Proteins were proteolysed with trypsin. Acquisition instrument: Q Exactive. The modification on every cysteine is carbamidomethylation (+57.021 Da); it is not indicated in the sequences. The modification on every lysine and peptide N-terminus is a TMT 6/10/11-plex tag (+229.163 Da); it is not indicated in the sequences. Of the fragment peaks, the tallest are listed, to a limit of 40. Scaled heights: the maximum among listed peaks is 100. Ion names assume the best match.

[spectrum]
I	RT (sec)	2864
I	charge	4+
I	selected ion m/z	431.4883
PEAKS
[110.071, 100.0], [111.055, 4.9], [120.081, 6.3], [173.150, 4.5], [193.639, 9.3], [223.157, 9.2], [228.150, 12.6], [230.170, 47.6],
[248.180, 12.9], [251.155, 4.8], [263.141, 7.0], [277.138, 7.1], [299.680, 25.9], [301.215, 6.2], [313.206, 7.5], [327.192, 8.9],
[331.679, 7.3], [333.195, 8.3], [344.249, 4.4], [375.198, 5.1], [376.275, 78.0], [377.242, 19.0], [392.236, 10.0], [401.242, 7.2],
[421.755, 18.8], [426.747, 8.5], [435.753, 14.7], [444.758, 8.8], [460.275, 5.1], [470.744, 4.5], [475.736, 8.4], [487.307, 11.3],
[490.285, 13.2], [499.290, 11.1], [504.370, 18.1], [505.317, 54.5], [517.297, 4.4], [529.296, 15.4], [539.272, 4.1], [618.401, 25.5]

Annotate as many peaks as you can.
| m/z | ion |
|---|---|
| 376.275 | y1 +K |
| 505.317 | y2 +E |
| 618.401 | y3 +L |
| 529.296 | y7 2+ |
| 193.639 | b1 2+ +R |
| 277.138 | b2 2+ +S(ph) |
| 487.307 | y2-H2O |
| 228.150 | b2-H3PO4 2+ |
| 375.198 | b4-H2O 2+ |
| 392.236 | b5-H3PO4 2+ |
| 435.753 | b6-H3PO4 2+ |
| 475.736 | b6-H2O 2+ |
| 110.071 | Imm-H |
| 230.170 | tag ion |

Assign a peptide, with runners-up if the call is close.
RS(ph)LTNSHLEK (high, 95%)

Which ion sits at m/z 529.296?
m/z 529.296 is labelled y7 2+, which refers to the last 7 residues (TNSHLEK), charge 2+.

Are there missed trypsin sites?
It contains 1, located after R1.

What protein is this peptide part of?
Sodium-coupled neutral amino acid symporter 1 (SLC38A1, Q9H2H9), residues 51 to 60.

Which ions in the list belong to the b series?
b1 and b2.